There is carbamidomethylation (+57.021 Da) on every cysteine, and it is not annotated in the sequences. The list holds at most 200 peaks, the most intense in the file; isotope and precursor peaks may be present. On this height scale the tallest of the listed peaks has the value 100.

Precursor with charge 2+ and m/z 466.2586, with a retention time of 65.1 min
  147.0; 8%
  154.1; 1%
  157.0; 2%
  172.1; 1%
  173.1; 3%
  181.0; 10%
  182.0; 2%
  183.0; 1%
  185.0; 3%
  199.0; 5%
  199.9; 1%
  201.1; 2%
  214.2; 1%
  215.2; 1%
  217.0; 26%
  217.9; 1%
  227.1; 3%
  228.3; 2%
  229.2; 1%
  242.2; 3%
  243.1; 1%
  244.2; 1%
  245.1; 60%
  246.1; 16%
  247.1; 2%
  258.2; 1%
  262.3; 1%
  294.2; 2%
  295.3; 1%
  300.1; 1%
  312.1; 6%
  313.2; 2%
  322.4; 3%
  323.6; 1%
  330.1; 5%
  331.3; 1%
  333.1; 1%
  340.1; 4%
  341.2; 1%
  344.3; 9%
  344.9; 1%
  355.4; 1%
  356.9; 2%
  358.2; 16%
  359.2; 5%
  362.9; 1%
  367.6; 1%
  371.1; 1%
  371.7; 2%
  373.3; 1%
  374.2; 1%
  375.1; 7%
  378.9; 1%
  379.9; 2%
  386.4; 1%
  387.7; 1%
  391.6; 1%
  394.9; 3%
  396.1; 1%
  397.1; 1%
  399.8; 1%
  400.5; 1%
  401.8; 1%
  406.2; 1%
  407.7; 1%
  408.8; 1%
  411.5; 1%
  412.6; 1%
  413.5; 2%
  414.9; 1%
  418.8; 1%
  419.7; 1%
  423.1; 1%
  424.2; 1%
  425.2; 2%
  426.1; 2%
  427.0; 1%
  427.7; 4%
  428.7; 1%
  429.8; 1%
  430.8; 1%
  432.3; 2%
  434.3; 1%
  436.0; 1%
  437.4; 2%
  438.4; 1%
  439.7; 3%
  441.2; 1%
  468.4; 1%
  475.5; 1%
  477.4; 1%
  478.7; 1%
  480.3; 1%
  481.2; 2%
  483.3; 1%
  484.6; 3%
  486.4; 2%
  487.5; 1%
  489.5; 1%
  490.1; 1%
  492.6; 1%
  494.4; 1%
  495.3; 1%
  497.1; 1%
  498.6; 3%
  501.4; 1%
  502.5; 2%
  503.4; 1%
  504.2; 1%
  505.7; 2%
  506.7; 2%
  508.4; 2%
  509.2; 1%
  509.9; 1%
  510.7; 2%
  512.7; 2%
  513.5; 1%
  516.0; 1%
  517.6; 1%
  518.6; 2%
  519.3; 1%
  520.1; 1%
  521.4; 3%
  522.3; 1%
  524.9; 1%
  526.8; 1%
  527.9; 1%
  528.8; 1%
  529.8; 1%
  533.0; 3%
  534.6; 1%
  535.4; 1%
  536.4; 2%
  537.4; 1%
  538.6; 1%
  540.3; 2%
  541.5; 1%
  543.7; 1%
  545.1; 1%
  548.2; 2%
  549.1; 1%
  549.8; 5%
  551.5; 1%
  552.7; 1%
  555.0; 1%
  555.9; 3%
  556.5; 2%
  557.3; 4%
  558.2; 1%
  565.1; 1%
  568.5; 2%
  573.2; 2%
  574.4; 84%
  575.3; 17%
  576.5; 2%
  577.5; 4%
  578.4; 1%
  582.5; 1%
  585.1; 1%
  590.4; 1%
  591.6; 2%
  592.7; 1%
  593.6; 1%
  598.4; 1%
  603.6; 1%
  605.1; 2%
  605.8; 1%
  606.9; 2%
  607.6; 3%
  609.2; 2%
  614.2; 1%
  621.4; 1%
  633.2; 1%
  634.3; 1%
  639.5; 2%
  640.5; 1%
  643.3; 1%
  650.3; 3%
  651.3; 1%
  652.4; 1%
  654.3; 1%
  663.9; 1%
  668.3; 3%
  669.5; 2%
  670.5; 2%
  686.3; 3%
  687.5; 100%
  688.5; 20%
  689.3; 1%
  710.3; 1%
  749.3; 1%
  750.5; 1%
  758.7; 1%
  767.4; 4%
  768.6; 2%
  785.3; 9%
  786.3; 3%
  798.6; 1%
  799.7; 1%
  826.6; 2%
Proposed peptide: DEIQSIVK [90%]
Calculated mass: 930.5022 Da | Precursor error: +0.5 ppm | Share of listed intensity explained: 60% | Observed mass: 930.503 Da | Order not shown by the fragments: D1-E2, Q4-I6
Peak identities: 147.0 y1; 217.0 a2; 227.1 b2-H2O; 245.1 b2; 246.1 y2; 330.1 a3; 340.1 b3-H2O; 344.3 y6++; 358.2 b3; 557.3 y5-NH3; 558.2 y5-NH3 13C; 574.4 y5; 575.3 y5 13C; 668.3 b6-H2O; 670.5 y6-NH3; 686.3 b6; 687.5 y6; 688.5 y6 13C; 767.4 b7-H2O; 768.6 b7-H2O 13C; 785.3 b7; 786.3 b7 13C

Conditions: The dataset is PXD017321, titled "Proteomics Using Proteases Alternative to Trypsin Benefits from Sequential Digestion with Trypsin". The sample was obtained from Schizosaccharomyces pombe OY26. The sample: strain: oy26; material: whole cell lysate; extract: in-gel digest with AspN. Proteolysis was carried out with Asp-N. Acquired on LTQ Orbitrap Elite with CID. Fragment m/z values are accurate only to about 0.5.